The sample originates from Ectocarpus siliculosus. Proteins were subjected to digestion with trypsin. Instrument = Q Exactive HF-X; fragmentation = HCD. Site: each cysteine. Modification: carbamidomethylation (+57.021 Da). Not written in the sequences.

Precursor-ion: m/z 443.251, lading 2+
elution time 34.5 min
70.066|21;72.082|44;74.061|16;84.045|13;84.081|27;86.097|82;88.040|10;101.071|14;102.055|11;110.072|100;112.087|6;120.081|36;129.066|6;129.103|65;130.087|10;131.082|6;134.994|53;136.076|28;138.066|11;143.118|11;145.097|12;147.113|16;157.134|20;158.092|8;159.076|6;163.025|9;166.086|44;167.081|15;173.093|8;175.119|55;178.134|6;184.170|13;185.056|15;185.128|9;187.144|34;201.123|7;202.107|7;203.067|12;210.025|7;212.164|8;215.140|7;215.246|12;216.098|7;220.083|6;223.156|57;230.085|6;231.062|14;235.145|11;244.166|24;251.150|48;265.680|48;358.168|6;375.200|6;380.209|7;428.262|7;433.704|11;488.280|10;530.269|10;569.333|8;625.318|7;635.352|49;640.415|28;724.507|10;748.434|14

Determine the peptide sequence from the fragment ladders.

The neutral mass calculated from the precursor m/z 443.251 and charge 2+ is 884.487 Da.

The y series is read from the C-terminus and starts from water plus a proton (19.018):
y1 175.119: +156.101 = R
y3 375.200: +200.081 = a gap (could be A + E, in either order)
y4 488.280: +113.080 = L/I
y5 635.352: +147.072 = F
y6 748.434: +113.082 = L/I
Delta mass, final y ion to intact peptide (MH+): 137.06 = H

Putting the steps together: HLFL[gap 200.081]R. This is not a full sequence. Read L as L or I.

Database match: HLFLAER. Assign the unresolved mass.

200.081: AE, 200.080 by calculation
Its calculated mass is 884.487 Da, and the precursor gives 884.487.

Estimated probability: 98%
Identified fragments:
175.119 y1
375.200 y3
488.280 y4
635.352 y5
748.434 y6
251.150 b2
158.092 y1-NH3
358.168 y3-NH3
380.209 b3-H2O
223.156 a2
84.045 imm. E-H2O
86.097 imm. L/I
102.055 imm. E
110.072 imm. H
112.087 imm. R-NH3
120.081 imm. F